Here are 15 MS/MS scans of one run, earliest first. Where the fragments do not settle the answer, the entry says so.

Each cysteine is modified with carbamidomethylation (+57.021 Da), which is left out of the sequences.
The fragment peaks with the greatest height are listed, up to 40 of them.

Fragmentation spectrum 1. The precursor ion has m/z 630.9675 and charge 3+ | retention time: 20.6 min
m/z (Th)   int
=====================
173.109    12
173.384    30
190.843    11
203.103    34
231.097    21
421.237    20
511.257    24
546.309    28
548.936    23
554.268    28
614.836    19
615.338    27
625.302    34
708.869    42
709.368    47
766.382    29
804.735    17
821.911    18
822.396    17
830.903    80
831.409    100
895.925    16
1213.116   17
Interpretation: TEEDGMHHLGGAVPERR
Probability: 0.90
Elemental formula: C77H123N27O27S
Calculated monoisotopic mass: 1889.8802 Da
Mass error: +0.2 ppm
From protein: Esterase EstB (estB, A0A0D8FW47)
Taxon: Ferrimicrobium acidiphilum
Order taken from the database: T1-E2, G5-M6, H8-L9, G10-R17
Fragment matches:
- 421.237: y8^2+
- 546.309: y10^2+
- 614.836: y11^2+
- 708.869: y13^2+
- 766.382: y14^2+
- 511.257: y14^3+
- 830.903: y15^2+
- 554.268: y15^3+
- 231.097: b2
- 822.396: y15-NH3^2+
- 203.103: a2
- 615.338: y11^2+ 13C
- 709.368: y13^2+ 13C
- 831.409: y15^2+ 13C

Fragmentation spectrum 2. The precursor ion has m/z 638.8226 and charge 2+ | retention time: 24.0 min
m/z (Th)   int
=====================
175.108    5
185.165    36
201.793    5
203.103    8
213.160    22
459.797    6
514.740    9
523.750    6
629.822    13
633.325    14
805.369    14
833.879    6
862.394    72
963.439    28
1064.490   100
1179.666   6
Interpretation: LVTTGGDTELDR
Probability: 0.90
Elemental formula: C52H89N15O22
Calculated monoisotopic mass: 1275.6307 Da
Mass error: -0.0 ppm
From protein: histidine kinase (cheA, A0A0D8FUG2)
Taxon: Ferrimicrobium acidiphilum
Order taken from the database: L1-V2, G6-D7, T8-R12
Fragment matches:
- 633.325: y5
- 805.369: y7
- 862.394: y8
- 963.439: y9
- 1064.490: y10
- 213.160: b2
- 523.750: y10-H2O^2+
- 185.165: a2
- 629.822: precursor-H2O^2+
- 175.108: internal TT-CO
- 203.103: internal TT

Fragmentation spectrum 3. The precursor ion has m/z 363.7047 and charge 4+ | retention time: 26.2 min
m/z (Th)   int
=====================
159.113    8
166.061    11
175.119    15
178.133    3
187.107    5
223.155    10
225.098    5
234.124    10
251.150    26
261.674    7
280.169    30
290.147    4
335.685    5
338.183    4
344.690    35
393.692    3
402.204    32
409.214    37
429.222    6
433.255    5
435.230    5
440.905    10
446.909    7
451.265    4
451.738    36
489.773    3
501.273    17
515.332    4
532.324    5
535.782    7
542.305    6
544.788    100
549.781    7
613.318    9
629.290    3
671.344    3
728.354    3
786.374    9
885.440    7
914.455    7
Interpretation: LLHSVVDELRDR
Probability: 0.99
Elemental formula: C62H106N20O20
Calculated monoisotopic mass: 1450.7892 Da
Mass error: +0.3 ppm
From protein: Ribosomal silencing factor RsfS (rsfS, A0A0D8FYF7)
Taxon: Ferrimicrobium acidiphilum
Order taken from the database: L9-R10
Fragment matches:
- 175.119: y1
- 290.147: y2
- 280.169: y4^2+
- 344.690: y5^2+
- 402.204: y6^2+
- 451.738: y7^2+
- 501.273: y8^2+
- 544.788: y9^2+
- 613.318: y10^2+
- 409.214: y10^3+
- 446.909: y11^3+
- 451.265: b4
- 429.222: y3-NH3
- 542.305: y4-NH3
- 671.344: y5-NH3
- 335.685: y5-H2O^2+
- 786.374: y6-NH3
- 393.692: y6-NH3^2+
- 885.440: y7-NH3
- 535.782: y9-H2O^2+
- 433.255: b4-H2O
- 532.324: b5-H2O
- 159.113: internal SV-CO
- 187.107: internal SV
- 223.155: internal LH-CO
- 225.098: internal HS
- 251.150: internal LH
- 338.183: internal LHS

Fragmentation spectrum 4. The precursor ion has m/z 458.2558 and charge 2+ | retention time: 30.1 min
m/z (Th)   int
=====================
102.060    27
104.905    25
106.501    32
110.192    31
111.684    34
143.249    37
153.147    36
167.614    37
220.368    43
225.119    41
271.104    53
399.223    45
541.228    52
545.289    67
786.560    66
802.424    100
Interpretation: ISGIPWSR
Probability: 0.90
Elemental formula: C42H66N12O11
Calculated monoisotopic mass: 914.4974 Da
Mass error: -0.4 ppm
From protein: Mycothiol acetyltransferase (mshD1, A0A0D8FWW3)
Taxon: Ferrimicrobium acidiphilum
Order taken from the database: S2-I4, P5-R8
Fragment matches:
- 545.289: y4
- 802.424: y7

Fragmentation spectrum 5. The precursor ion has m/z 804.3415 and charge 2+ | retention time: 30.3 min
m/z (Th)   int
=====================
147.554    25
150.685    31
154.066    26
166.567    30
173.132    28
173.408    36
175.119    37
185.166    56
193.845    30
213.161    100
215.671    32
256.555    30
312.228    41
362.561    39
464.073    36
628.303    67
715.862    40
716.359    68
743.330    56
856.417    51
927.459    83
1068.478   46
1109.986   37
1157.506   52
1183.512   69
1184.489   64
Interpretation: TSDFDDALDAMHNR
Probability: 0.90
Elemental formula: C65H98N20O26S
Calculated monoisotopic mass: 1606.6682 Da
Mass error: +0.2 ppm
From protein: Glycogen synthase (FEAC_00820, A0A0D8FXZ3)
Taxon: Ferrimicrobium acidiphilum
Order taken from the database: T1-F4, A10-N13
Fragment matches:
- 175.119: y1
- 628.303: y5
- 743.330: y6
- 856.417: y7
- 927.459: y8
- 1157.506: y10

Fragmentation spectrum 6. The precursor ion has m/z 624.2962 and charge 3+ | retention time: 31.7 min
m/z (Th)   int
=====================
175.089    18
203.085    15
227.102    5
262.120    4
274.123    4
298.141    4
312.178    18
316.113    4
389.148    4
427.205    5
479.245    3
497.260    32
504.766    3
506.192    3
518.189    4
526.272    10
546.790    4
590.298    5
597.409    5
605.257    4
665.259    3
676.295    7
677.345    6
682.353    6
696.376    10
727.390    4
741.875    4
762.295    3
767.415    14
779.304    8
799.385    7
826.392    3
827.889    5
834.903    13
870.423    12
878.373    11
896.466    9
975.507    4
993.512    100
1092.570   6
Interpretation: MAADEFNVPEAAVVDHR
Probability: 0.99
Elemental formula: C80H123N23O27S
Calculated monoisotopic mass: 1869.8679 Da
Mass error: -0.6 ppm
From protein: Transketolase (tkt1, A0A0D8FXP6)
Taxon: Ferrimicrobium acidiphilum
Order taken from the database: A12-V13, H16-R17
Fragment matches:
- 312.178: y2
- 427.205: y3
- 526.272: y4
- 696.376: y6
- 767.415: y7
- 896.466: y8
- 993.512: y9
- 497.260: y9^2+
- 1092.570: y10
- 546.790: y10^2+
- 677.345: y12^2+
- 741.875: y13^2+
- 799.385: y14^2+
- 834.903: y15^2+
- 870.423: y16^2+
- 203.085: b2
- 274.123: b3
- 389.148: b4
- 518.189: b5
- 665.259: b6
- 779.304: b7
- 878.373: b8
- 975.507: y9-H2O
- 826.392: y15-NH3^2+
- 175.089: a2
- 227.102: internal PE
- 262.120: internal FN
- 298.141: internal PEA
- 316.113: internal ADE

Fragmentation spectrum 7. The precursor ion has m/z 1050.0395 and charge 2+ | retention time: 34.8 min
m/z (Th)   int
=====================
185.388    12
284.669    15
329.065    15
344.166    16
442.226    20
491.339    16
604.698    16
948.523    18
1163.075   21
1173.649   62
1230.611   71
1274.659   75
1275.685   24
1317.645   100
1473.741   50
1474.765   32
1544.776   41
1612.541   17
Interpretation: DALAAIAGVSPVGATGNAGTTER
Probability: 0.60
Fragment matches:
- 1230.611: y13
- 1317.645: y14
- 1473.741: y16
- 1544.776: y17
- 442.226: b5
- 948.523: b11-H2O

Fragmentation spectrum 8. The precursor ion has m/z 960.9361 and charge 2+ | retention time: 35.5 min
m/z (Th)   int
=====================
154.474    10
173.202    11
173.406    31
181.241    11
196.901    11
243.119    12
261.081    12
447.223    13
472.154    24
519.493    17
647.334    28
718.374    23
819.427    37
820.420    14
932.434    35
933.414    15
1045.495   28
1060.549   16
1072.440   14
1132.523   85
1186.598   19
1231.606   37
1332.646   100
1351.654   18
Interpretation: EMNDVTVSLSTDSFGYR
Probability: 0.90
Elemental formula: C81H125N21O31S
Calculated monoisotopic mass: 1919.8571 Da
Mass error: +0.3 ppm
From protein: Uncharacterized protein (FEAC_22180, A0A0D8FSU3)
Taxon: Ferrimicrobium acidiphilum
Order taken from the database: E1-V5, L9-R17
Fragment matches:
- 1045.495: y9
- 1132.523: y10
- 1231.606: y11
- 1332.646: y12
- 472.154: b4-H2O

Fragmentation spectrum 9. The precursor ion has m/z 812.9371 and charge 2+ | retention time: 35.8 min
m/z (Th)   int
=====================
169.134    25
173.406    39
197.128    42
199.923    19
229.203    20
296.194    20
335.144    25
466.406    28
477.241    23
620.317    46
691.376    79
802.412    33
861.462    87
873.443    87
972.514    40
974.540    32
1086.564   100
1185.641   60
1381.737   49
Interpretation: SGVPVVNVALDEVNGR
Probability: 0.90
Elemental formula: C69H117N21O24
Calculated monoisotopic mass: 1623.8580 Da
Mass error: +1.0 ppm
From protein: ANTAR domain protein (FEAC_27820, A0A0D8FQD6)
Taxon: Ferrimicrobium acidiphilum
Order taken from the database: S1-V3, P4-V5, L10-R16
Fragment matches:
- 802.412: y7
- 873.443: y8
- 972.514: y9
- 1086.564: y10
- 1185.641: y11
- 1381.737: y13
- 691.376: y13^2+
- 169.134: internal VP-CO
- 197.128: internal VP

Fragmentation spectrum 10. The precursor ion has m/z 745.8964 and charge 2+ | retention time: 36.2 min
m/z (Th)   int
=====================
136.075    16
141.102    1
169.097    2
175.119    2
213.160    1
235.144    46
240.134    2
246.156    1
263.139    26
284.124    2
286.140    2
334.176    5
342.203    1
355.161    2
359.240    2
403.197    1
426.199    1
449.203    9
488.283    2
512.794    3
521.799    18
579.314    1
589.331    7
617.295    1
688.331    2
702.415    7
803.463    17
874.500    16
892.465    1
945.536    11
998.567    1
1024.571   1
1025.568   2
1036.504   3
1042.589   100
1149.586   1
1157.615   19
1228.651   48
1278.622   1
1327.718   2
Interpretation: YVADPAATLTELAR
Probability: 0.99
Elemental formula: C66H107N17O22
Calculated monoisotopic mass: 1489.7777 Da
Mass error: +0.4 ppm
From protein: Demethylmenaquinone methyltransferase (ubiE4, A0A0D8FTQ8)
Taxon: Ferrimicrobium acidiphilum
Order taken from the database: none
Fragment matches:
- 175.119: y1
- 246.156: y2
- 359.240: y3
- 488.283: y4
- 589.331: y5
- 702.415: y6
- 803.463: y7
- 874.500: y8
- 945.536: y9
- 1042.589: y10
- 521.799: y10^2+
- 1157.615: y11
- 579.314: y11^2+
- 1228.651: y12
- 1327.718: y13
- 263.139: b2
- 334.176: b3
- 449.203: b4
- 617.295: b6
- 688.331: b7
- 1024.571: y10-H2O
- 1025.568: y10-NH3
- 512.794: y10-H2O^2+
- 235.144: a2
- 141.102: internal PA-CO
- 169.097: internal PA
- 240.134: internal PAA
- 284.124: internal ADP
- 286.140: internal VAD
- 355.161: internal ADPA
- 136.075: Y immonium

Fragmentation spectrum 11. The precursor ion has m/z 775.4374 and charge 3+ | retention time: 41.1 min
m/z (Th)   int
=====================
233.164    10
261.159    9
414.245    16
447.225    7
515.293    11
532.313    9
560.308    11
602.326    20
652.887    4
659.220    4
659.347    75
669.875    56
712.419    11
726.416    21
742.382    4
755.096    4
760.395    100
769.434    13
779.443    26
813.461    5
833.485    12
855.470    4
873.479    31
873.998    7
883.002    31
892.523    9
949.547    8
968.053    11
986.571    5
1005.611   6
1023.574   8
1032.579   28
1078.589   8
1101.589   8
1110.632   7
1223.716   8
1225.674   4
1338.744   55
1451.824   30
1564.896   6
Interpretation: LFEGLPRPVTIDILTGSTPAAR
Probability: 0.99
Elemental formula: C105H174N28O31
Calculated monoisotopic mass: 2323.2900 Da
Mass error: +0.2 ppm
From protein: ATP-dependent DNA helicase RecG (recG, A0A0D8FYG0)
Taxon: Ferrimicrobium acidiphilum
Order taken from the database: L1-F2, P6-R7, P8-T10, P19-R22
Fragment matches:
- 414.245: y4
- 515.293: y5
- 602.326: y6
- 659.347: y7
- 760.395: y8
- 873.479: y9
- 986.571: y10
- 1101.589: y11
- 883.002: y17^2+
- 968.053: y19^2+
- 1032.579: y20^2+
- 261.159: b2
- 447.225: b4
- 560.308: b5
- 813.461: b7
- 1110.632: b10
- 1223.716: b11
- 1338.744: b12
- 669.875: b12^2+
- 1451.824: b13
- 726.416: b13^2+
- 1564.896: b14
- 833.485: b15^2+
- 742.382: y8-H2O
- 855.470: y9-H2O
- 873.998: y17-H2O^2+
- 1023.574: y20-H2O^2+
- 233.164: a2
- 532.313: a5
- 769.434: precursor-H2O^3+

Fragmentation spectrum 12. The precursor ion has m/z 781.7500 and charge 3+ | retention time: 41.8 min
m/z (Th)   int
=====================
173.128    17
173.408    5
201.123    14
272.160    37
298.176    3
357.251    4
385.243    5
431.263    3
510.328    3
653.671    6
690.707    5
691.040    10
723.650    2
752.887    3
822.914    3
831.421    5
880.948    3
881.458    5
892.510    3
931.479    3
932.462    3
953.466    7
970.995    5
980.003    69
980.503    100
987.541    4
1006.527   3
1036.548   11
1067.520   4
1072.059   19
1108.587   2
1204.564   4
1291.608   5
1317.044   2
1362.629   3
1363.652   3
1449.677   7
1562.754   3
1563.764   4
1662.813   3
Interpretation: SLALPTVVISASHNPYFDNGIK
Probability: 0.99
Elemental formula: C107H167N27O32
Calculated monoisotopic mass: 2342.2270 Da
Mass error: +0.5 ppm
From protein: Phosphoglucosamine mutase (glmM, A0A0D8FWV7)
Taxon: Ferrimicrobium acidiphilum
Order taken from the database: S1-L2, P15-D18, N19-K22
Fragment matches:
- 431.263: y4
- 953.466: y8
- 1067.520: y9
- 1204.564: y10
- 1291.608: y11
- 1362.629: y12
- 1449.677: y13
- 1562.754: y14
- 831.421: y15^2+
- 880.948: y16^2+
- 931.479: y17^2+
- 980.003: y18^2+
- 1036.548: y19^2+
- 1072.059: y20^2+
- 201.123: b2
- 272.160: b3
- 385.243: b4
- 822.914: y15-NH3^2+
- 970.995: y18-H2O^2+
- 173.128: a2
- 357.251: a4
- 298.176: internal PTV
- 510.328: internal PTVVI
- 881.458: y16^2+ 13C
- 980.503: y18^2+ 13C
- 1563.764: y14 13C

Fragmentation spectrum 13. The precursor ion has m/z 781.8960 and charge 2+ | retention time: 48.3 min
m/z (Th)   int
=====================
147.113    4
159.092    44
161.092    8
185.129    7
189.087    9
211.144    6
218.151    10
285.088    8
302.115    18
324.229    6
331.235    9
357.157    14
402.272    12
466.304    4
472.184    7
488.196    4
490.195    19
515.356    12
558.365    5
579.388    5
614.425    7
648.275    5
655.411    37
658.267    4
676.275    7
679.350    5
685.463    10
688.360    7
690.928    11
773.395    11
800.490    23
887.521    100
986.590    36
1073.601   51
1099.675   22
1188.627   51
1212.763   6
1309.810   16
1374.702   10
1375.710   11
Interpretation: STWDWSDAVLALAK
Probability: 0.99
Elemental formula: C72H107N17O22
Calculated monoisotopic mass: 1561.7777 Da
Mass error: -0.1 ppm
From protein: L-cysteine:1D-myo-inositol 2-amino-2-deoxy-alpha-D-glucopyranoside ligase (mshC, A0A0D8FY50)
Taxon: Ferrimicrobium acidiphilum
Order taken from the database: S1-T2
Fragment matches:
- 147.113: y1
- 218.151: y2
- 331.235: y3
- 402.272: y4
- 515.356: y5
- 614.425: y6
- 685.463: y7
- 800.490: y8
- 887.521: y9
- 1073.601: y10
- 1188.627: y11
- 1374.702: y12
- 189.087: b2
- 490.195: b4
- 676.275: b5
- 679.350: y12-NH3^2+
- 357.157: b3-H2O
- 472.184: b4-H2O
- 658.267: b5-H2O
- 161.092: a2
- 648.275: a5
- 185.129: internal LA
- 302.115: internal WD
- 488.196: internal WDW
- 159.092: W immonium
- 1375.710: y12 13C

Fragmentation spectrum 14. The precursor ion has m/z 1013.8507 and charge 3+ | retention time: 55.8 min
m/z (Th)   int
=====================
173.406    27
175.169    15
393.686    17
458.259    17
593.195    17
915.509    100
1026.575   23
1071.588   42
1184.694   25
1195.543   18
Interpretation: ISDDYLDPLYFEPSSLLGVPGLLTCVR
Probability: 0.60
Fragment matches:
- 915.509: y8
- 458.259: y8^2+
- 1071.588: y10
- 1184.694: y11
- 1195.543: b10

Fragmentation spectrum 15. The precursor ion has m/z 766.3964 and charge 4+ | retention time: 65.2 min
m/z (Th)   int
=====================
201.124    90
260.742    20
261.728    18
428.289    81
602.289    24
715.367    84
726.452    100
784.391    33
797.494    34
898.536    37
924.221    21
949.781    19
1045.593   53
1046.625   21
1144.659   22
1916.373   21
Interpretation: DIPDFLEISLEM(ox)LGEAEVFTAGQIPLAK
Probability: 0.60
Fragment matches:
- 428.289: y4
- 726.452: y7
- 797.494: y8
- 898.536: y9
- 1045.593: y10
- 1144.659: y11
- 201.124: a2
- 715.367: internal PDFLEI

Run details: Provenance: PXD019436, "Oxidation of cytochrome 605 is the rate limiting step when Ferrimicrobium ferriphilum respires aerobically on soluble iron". The origin of the sample is Ferrimicrobium acidiphilum DSM 19497. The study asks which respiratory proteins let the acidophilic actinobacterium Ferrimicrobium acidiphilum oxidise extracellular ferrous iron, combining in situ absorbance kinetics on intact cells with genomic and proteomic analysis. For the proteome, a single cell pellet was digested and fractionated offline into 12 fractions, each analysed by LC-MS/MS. Experimental condition: strain: DSM 19497; material: cells. Digestion protease: trypsin. Acquired on Orbitrap Fusion with HCD.